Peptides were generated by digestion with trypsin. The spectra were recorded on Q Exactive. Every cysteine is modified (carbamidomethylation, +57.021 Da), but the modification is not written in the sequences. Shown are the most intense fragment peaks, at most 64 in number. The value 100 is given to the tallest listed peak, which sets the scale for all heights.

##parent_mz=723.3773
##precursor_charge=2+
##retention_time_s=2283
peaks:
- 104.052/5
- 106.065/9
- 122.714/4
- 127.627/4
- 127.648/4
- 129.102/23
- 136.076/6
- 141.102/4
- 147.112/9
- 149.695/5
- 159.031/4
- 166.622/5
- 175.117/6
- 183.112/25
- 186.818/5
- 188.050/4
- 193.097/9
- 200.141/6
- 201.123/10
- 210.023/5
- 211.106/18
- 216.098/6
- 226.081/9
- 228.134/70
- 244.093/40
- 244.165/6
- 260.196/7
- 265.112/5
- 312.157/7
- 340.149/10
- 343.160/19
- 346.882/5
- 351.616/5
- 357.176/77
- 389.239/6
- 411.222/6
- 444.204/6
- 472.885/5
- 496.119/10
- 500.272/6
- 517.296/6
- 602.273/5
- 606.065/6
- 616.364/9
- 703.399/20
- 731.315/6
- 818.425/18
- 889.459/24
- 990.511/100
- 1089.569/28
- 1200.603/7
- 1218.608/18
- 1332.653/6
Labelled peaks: 147.112 (y1 +K); 260.196 (y2 +I); 389.239 (y3 +E); 517.296 (y4 +Q); 616.364 (y5 +V); 703.399 (y6 +S); 818.425 (y7 +D); 889.459 (y8 +A); 990.511 (y9 +T); 1089.569 (y10 +V); 1218.608 (y11 +E); 1332.653 (y12 +N); 228.134 (b2 +IN); 357.176 (b3 +E); 129.102 (y1-H2O); 500.272 (y4-NH3); 1200.603 (y11-H2O); 211.106 (b2-NH3); 340.149 (b3-NH3); 200.141 (a2); 183.112 (int. VT-H2O); 201.123 (int. VT); 216.098 (int. NE-CO); 226.081 (int. NE-H2O); 244.093 (int. NE); 343.160 (int. NEV); 444.204 (int. NEVT)
Putative peptide: INEVTADSVQEIK 99%
PTMs: none | Molecular formula: C61H104N16O24 | Calculated monoisotopic mass: 1444.7409 Da | Mass error: -0.6 ppm | Cleavages seen: 12 of 12 | Observed mass: 1444.740 Da | Residues whose order the peaks leave open: none